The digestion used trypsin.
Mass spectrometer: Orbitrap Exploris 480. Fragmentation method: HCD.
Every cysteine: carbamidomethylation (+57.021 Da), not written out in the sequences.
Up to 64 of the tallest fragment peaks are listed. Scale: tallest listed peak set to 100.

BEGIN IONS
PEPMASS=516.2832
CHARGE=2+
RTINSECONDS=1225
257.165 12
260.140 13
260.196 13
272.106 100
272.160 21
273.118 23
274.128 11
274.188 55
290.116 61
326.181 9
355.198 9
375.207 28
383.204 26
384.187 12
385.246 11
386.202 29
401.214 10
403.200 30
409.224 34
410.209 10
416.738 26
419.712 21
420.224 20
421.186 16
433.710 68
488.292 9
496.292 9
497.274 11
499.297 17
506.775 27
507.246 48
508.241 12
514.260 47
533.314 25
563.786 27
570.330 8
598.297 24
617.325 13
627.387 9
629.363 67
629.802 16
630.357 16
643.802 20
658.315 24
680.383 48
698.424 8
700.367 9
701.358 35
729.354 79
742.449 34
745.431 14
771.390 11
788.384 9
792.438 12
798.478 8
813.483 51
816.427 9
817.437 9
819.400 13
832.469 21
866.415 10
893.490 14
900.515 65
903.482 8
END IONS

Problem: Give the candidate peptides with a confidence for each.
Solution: MSALLGNTKP
Match probability: 99%
Also possible: -

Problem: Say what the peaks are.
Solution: y6 629.363, y7 742.449, y8 813.483, y9 900.515, b3 290.116, b4 403.200, b3-H2O 272.106, a4 375.207, internal-SAL 272.160, internal-GNT 273.118, internal-SALL 385.246, internal-LGNT 386.202, internal-GNTK 401.214

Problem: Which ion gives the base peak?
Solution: m/z 272.106 is identified as b3-H2O, representing the first 3 residues (MSA), charge 1+ after loss of water.